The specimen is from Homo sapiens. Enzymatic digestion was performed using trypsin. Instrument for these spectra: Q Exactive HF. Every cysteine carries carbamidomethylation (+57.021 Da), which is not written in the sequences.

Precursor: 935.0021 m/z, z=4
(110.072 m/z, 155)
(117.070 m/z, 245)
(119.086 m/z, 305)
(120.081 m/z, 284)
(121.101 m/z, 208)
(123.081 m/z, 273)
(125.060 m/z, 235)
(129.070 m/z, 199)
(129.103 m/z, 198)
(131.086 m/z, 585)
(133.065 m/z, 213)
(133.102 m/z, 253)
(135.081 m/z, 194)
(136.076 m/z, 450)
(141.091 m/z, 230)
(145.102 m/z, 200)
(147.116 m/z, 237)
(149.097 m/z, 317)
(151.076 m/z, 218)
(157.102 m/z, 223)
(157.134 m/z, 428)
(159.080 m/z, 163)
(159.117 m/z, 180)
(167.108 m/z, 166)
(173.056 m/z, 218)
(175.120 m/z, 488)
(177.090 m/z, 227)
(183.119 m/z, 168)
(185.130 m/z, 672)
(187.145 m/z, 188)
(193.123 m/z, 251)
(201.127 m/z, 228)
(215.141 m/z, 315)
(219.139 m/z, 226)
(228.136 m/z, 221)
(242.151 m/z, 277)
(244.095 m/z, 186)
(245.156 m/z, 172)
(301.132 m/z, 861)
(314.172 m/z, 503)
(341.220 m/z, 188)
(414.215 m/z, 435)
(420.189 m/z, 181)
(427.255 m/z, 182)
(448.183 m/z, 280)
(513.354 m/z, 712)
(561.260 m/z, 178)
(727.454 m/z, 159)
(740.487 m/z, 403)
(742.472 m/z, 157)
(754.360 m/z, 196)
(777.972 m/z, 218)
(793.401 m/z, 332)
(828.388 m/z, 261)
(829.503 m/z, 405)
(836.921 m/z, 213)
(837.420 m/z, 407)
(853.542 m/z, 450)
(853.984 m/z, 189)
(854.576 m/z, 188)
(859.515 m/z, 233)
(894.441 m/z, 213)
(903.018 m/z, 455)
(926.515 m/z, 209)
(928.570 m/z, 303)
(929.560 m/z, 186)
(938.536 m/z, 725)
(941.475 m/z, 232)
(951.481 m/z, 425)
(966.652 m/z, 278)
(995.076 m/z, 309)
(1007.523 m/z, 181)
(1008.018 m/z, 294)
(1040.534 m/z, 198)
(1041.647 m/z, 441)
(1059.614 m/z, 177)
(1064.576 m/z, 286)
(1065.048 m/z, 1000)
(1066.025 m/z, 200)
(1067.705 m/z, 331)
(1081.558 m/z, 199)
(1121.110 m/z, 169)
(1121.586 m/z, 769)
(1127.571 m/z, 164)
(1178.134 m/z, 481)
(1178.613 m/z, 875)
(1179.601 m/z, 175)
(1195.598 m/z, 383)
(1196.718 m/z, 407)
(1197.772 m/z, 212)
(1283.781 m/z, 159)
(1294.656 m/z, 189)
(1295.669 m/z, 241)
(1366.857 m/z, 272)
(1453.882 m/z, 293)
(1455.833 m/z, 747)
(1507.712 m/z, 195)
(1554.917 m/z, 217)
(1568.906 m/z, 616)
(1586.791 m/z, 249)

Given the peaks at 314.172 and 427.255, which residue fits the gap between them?
The spacing comes out at 113.083. That corresponds to leucine or isoleucine (L/I), residue mass 113.084.

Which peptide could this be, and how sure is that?
1. IAELCANSIKDYELQLASYTSGLETLLNIPIKR	0.99

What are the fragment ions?
136.08 [immonium Y] | 157.13 [a2] | 175.12 [y1] | 185.13 [b2] | 314.17 [b3] | 341.22 [int. LLN] | 427.26 [b4] | 513.35 [y4] | 727.45 [y13++] | 740.49 [y6] | 754.36 [b13++] | 777.97 [y14++] | 859.52 [y15++] | 903.02 [y16++] | 938.54 [y17++] | 966.65 [y8] | 995.08 [y18++] | 1067.71 [y9] | 1196.72 [y10] | 1366.86 [y12] | 1453.88 [y13] | 1507.71 [b13] | 1554.92 [y14]

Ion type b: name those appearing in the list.
b2, b3, b4 and b13.

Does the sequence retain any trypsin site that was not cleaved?
Missed cleavage count: 2; located after K10 and K32.

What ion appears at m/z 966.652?
m/z 966.652 is labelled y8, which refers to the last 8 residues (LLNIPIKR), charge 1+.

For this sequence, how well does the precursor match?
The calculated m/z equals 935.0012; accordingly, the error equals +1.0 ppm.